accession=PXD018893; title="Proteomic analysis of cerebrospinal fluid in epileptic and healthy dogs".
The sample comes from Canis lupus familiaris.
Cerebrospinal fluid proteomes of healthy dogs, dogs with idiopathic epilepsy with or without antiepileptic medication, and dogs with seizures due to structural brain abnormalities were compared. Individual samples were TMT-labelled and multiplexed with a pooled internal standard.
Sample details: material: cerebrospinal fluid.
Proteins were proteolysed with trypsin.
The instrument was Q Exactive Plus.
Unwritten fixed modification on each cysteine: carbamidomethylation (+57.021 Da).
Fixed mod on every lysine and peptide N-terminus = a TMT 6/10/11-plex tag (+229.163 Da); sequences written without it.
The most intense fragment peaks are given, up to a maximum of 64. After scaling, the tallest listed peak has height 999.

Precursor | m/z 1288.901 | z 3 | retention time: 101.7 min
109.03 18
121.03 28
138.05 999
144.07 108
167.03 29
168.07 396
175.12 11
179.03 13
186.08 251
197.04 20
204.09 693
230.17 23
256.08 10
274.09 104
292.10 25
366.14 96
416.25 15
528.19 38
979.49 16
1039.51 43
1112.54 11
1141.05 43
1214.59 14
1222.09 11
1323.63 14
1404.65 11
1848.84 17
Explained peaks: none
Best match: no peptide assigned
Precursor neutral mass: 3863.681 Da